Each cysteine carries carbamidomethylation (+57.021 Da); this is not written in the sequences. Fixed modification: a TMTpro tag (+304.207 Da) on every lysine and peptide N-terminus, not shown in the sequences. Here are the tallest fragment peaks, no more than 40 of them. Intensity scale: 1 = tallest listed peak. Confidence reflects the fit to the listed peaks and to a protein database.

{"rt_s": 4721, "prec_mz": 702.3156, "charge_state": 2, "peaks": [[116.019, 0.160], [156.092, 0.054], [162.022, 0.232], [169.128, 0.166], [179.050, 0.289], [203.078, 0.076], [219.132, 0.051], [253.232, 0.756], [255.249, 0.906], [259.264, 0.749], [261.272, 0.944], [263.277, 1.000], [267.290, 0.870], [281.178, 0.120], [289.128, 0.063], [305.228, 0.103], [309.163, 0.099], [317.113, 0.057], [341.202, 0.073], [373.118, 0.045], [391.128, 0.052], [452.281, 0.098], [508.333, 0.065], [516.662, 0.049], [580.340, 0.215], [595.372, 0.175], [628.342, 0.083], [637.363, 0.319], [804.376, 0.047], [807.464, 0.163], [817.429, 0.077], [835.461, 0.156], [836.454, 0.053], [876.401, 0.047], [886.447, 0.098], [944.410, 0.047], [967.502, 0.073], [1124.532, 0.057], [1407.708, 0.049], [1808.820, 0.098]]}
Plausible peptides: {"FQGPTCETC": 0.85}
PTMs: only the fixed ones
Chemical formula: C52[13C]7H91N13[15N]2O20S2
Bond coverage: 6 of 8
Termini: one end was not made by the enzyme
Peak assignments: y_1 = 179.05; y_3-18 = 391.13; b_1 = 452.28; b_2 = 580.34; b_3 = 637.36; a_5 = 807.46; b_5 = 835.46; b_7 = 1124.53

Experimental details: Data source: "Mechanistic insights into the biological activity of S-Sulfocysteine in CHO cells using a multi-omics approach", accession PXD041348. Taxon: Cricetulus griseus. The sample: run type: fraction series; strain: CHO-K1 GS; material: cells; extract: tryptic peptides, high pH reversed-phase fraction; fraction: fraction 2. Enzymatic digestion was performed using trypsin. Instrument used: timsTOF Pro.